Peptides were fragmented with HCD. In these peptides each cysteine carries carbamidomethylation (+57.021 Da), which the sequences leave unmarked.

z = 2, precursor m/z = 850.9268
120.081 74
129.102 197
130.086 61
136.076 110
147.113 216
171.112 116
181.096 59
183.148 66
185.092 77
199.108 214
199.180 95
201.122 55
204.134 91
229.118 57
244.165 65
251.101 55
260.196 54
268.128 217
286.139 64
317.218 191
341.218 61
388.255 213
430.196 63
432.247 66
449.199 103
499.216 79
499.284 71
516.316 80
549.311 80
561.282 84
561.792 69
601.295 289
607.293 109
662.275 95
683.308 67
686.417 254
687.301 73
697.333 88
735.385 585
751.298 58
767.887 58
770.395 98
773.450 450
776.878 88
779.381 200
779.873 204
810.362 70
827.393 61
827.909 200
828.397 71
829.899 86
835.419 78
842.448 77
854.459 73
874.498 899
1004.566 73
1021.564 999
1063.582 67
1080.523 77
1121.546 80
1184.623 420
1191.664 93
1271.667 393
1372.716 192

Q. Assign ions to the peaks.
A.
  147.113 y1
  260.196 y2
  317.218 y3
  388.255 y4
  516.316 y5
  686.417 y7
  773.450 y8
  874.498 y9
  1021.564 y10
  1184.623 y11
  1271.667 y12
  1372.716 y13
  735.385 y14²⁺
  430.196 b5
  129.102 y1-H2O
  130.086 y1-NH3
  499.284 y5-NH3
  770.395 y15-NH3²⁺
  499.216 b6-H2O
  662.275 b7-H2O
  171.112 internal GL
  181.096 internal PT-H2O
  185.092 internal SP
  199.108 internal PT
  251.101 internal SY
  268.128 internal SPT-H2O
  286.139 internal SPT
  449.199 internal PTSY
  120.081 imm(F)
  136.076 imm(Y)

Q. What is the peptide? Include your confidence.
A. SGSPTSYFTSGLQAGLK (prob. 99%)

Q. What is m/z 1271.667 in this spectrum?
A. m/z 1271.667: y12, the last 12 residues (SYFTSGLQAGLK), charge 1+.

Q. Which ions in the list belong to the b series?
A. b5.

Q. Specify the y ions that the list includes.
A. y1, y2, y3, y4, y5, y7, y8, y9, y10, y11, y12, y13 and y14.

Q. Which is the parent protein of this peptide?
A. Ribonucleoprotein PTB-binding 1 (RAVER1, Q8IY67), residues 485 to 501.